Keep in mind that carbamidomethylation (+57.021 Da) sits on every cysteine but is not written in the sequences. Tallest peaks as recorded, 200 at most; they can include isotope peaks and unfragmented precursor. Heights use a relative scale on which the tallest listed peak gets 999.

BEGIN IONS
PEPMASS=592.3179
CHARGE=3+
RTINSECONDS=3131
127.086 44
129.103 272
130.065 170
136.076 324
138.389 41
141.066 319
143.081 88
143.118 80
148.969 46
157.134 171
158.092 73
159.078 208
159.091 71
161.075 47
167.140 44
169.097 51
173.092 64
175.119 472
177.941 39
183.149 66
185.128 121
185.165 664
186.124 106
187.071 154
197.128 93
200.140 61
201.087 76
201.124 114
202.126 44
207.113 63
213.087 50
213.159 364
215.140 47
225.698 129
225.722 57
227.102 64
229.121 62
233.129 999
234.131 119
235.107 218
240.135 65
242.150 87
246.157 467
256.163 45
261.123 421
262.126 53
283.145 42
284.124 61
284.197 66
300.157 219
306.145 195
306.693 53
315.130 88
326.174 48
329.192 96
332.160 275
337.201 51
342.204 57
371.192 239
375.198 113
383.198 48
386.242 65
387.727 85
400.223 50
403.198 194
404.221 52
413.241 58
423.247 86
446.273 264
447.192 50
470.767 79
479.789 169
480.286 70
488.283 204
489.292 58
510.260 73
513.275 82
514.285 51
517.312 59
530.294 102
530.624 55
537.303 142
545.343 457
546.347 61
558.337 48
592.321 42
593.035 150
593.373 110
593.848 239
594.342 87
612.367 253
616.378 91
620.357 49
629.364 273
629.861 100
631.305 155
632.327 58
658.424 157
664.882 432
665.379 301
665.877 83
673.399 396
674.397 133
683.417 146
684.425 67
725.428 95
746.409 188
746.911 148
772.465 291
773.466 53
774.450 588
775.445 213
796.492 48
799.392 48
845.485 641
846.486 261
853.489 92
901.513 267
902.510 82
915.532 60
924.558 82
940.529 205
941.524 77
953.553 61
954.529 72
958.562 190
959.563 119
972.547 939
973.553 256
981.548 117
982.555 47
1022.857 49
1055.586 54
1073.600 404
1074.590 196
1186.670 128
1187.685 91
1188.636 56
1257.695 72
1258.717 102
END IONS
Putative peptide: ADPYAALDLATGKLEAR - 99%
Modified residues: none
Calculated mass: 1773.9261 Da
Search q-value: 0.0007
Organism: Streptomyces peucetius
Cleavage: one end was not made by the enzyme
Order taken from the database: A1-D2
Labelled peaks:
- 175.12: y(1)
- 246.16: y(2)
- 375.20: y(3)
- 488.28: y(4)
- 616.38: y(5)
- 673.40: y(6)
- 337.20: y(6)++
- 774.45: y(7)
- 387.73: y(7)++
- 845.49: y(8)
- 423.25: y(8)++
- 958.56: y(9)
- 479.79: y(9)++
- 1073.60: y(10)
- 537.30: y(10)++
- 1186.67: y(11)
- 629.36: y(12)++
- 664.88: y(13)++
- 746.41: y(14)++
- 530.29: y(15)+++
- 187.07: b(2)
- 284.12: b(3)
- 447.19: b(4)
- 158.09: y(1)-NH3
- 1055.59: y(10)-H2O
- 620.36: y(12)-H2O++
- 159.08: a(2)
- 300.16: int. ALD
- 306.15: int. YAA
- 332.16: int. PYA
- 342.20: int. LDL
- 371.19: int. AALD
- 403.20: int. PYAA
- 413.24: int. ALDL
- 631.31: int. PYAALD
- 136.08: immonium Y
- 530.62: y(15)+++ iso1
- 629.86: y(12)++ iso1
- 665.38: y(13)++ iso1
- 665.88: y(13)++ iso2
- 674.40: y(6) iso1
- 746.91: y(14)++ iso1
- 846.49: y(8) iso1
- 959.56: y(9) iso1

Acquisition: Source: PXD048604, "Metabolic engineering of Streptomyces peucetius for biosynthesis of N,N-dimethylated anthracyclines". The sample derives from Streptomyces peucetius subsp. caesius. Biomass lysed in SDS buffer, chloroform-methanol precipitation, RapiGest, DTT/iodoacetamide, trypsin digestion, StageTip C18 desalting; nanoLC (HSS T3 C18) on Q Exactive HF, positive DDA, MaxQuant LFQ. The proteins had been digested by trypsin. Fragmentation was carried out by HCD, with Q Exactive HF as the instrument.